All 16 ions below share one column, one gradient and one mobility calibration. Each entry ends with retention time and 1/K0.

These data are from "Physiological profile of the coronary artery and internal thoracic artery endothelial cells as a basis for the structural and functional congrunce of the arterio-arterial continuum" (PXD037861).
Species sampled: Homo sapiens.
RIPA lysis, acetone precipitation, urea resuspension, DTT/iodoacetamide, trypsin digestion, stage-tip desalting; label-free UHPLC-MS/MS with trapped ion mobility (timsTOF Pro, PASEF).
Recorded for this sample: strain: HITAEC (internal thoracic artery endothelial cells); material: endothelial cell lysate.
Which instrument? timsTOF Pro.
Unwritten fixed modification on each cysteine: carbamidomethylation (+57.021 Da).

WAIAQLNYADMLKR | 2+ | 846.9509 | 32.5 min | 1.157
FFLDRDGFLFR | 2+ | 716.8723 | 33.9 min | 1.014
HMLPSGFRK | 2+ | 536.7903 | 9.8 min | 0.886
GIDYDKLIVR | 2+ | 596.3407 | 22.0 min | 0.959
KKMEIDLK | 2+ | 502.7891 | 9.0 min | 0.862
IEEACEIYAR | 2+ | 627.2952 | 14.5 min | 0.950
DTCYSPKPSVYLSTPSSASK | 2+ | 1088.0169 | 18.6 min | 1.212
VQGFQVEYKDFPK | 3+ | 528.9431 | 22.4 min | 0.865
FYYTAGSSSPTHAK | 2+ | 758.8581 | 10.9 min | 1.078
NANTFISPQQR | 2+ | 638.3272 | 12.9 min | 0.937
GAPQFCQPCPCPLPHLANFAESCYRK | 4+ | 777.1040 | 28.2 min | 1.027
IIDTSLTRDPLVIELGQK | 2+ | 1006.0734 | 31.2 min | 1.247
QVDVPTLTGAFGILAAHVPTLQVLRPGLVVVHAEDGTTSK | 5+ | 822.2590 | 46.1 min | 1.092
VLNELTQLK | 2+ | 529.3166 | 20.0 min | 0.885
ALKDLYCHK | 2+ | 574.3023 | 10.1 min | 0.925
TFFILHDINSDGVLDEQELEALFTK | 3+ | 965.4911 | 45.3 min | 1.060